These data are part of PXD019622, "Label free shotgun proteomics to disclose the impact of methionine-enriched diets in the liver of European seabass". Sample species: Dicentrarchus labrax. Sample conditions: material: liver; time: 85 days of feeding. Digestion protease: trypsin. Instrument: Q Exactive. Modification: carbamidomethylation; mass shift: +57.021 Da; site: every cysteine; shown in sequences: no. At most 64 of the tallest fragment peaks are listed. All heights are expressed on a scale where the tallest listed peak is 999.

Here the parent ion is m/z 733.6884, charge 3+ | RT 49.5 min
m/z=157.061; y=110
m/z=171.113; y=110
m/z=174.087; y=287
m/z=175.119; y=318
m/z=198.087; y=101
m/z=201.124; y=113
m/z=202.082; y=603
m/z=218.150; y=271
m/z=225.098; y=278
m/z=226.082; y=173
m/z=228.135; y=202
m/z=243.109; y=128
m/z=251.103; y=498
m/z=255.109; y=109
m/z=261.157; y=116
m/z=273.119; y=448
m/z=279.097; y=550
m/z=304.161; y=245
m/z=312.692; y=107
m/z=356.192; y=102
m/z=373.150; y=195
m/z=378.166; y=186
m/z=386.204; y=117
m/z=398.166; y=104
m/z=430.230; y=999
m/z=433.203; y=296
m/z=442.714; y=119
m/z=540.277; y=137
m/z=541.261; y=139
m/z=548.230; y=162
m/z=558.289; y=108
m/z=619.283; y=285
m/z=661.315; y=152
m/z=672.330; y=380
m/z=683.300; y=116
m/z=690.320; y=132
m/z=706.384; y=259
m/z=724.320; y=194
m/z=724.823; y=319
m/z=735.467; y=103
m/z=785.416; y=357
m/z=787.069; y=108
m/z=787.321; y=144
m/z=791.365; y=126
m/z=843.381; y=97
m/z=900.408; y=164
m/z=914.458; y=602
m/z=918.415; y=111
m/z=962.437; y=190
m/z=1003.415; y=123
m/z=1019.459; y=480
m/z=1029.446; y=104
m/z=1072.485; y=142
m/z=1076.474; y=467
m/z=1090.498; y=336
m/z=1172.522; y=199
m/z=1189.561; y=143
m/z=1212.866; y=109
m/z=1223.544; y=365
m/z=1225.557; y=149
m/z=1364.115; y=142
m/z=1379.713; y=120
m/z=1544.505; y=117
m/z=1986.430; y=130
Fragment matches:
ion	m/z
a2+	174.087
y2-NH3+	201.124
b2+	202.082
y2+	218.150
b3-H2O+	255.109
b3+	273.119
int LNQ	356.192
b4+	386.204
y4+	430.230
y5-H2O+	540.277
y5-NH3+	541.261
y5+	558.289
y6+	672.330
y7+	785.416
y8+	914.458
b12+	1172.522
Match: NSALGNKDAEDGLELNQPDAK (very high)
Chemical formula: C90H147N27O37
Share of listed intensity explained: 35%
Protein match: Solute carrier family 22 member 16 (slc22a16, A0A8C4EX04)
Protein positions: 555-575
Protein's organism: Dicentrarchus labrax